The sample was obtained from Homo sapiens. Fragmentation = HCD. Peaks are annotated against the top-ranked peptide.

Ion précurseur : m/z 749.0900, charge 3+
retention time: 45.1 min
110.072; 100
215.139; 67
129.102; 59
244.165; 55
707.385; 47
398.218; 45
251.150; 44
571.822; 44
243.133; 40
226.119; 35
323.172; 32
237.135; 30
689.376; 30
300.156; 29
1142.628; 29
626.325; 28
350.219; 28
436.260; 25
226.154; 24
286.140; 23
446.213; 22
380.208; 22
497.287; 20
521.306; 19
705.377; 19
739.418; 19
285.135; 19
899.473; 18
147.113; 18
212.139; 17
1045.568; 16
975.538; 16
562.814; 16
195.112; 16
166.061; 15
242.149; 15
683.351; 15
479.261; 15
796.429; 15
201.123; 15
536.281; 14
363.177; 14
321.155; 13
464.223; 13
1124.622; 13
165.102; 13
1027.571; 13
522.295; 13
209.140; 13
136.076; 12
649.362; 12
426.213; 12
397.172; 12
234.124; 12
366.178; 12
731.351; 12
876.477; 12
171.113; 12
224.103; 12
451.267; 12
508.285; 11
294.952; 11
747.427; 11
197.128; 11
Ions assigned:
* 147.11 = y1
* 244.17 = y2
* 707.39 = y7
* 1045.57 = y10
* 1142.63 = y11
* 571.82 = y11++
* 479.26 = b4
* 626.33 = b5
* 739.42 = b6
* 876.48 = b7
* 975.54 = b8
* 649.36 = b11++
* 129.10 = y1-H2O
* 226.15 = y2-H2O
* 689.38 = y7-H2O
* 1027.57 = y10-H2O
* 1124.62 = y11-H2O
* 562.81 = y11-H2O++
* 201.12 = a2
* 451.27 = a4
* 226.12 = internal-PAG
* 323.17 = internal-PPQ
* 350.22 = internal-IHV
* 363.18 = internal-PAGH
* 366.18 = internal-DIH
* 398.22 = internal-IHF
* 464.22 = internal-PAGHT
* 497.29 = internal-FIHV
* 110.07 = immonium H
Putative peptide: LDIHFIHVKPPQLPAGHTPK (confident, 99%)
PTMs: none | Formula: C106H165N29O25 | Precursor mass error: -2.2 ppm | Intensity explained: 54% | Bonds covered: 11 of 19 | Precursor neutral mass: 2244.248 Da | Order taken from the database: L1-H4, Q12-L13, P14-T18